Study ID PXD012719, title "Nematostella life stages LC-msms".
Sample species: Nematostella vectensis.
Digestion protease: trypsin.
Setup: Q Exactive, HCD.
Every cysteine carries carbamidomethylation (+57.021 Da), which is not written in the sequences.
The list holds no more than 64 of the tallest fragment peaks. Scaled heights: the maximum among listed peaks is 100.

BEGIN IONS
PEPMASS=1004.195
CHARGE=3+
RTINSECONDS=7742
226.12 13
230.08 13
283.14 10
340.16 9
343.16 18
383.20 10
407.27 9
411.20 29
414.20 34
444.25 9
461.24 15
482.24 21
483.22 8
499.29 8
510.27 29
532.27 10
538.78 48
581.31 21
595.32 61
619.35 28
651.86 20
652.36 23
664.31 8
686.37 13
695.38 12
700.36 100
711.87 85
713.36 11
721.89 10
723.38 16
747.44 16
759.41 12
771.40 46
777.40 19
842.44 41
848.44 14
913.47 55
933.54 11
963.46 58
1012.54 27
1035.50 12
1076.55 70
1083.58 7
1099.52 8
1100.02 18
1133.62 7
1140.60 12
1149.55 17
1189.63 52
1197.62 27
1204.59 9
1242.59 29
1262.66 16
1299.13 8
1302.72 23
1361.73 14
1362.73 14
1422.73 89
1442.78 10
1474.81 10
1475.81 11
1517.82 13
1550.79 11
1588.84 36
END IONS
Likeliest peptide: (carb)-ALQGHNIADLILSAGAPGAGGAVAAAPAAGGEAK
Conf.: doubtful, 30%
Could also be: something else - leaning, 70%
Observed mass: 3009.563 Da
Matched peaks: 226.12 [int GAP] | 283.14 [int GAPG] | 340.16 [int PGAGG] | 411.20 [int PGAGGA] | 414.20 [int NIAD] | 461.24 [y5] | 482.24 [b9^2] | 483.22 [int PAAGGE] | 532.27 [y6] | 538.78 [b10^2] | 595.32 [b11^2] | 651.86 [b12^2] | 664.31 [b6] | 686.37 [b13-H2O^2] | 695.38 [b13^2] | 700.36 [y8] | 711.87 [y18^2] | 721.89 [b14-H2O^2] | 759.41 [b15^2] | 771.40 [y9] | 777.40 [b7] | 842.44 [y10] | 848.44 [b8] | 913.47 [y11] | 963.46 [b9] | 1012.54 [y12] | 1076.55 [b10] | 1083.58 [y13] | 1140.60 [y14] | 1189.63 [b11] | 1197.62 [y15] | 1302.72 [b12] | 1422.73 [y18] | 1442.78 [b14-H2O] | 1517.82 [b15] | 1550.79 [y20] | 1588.84 [b16]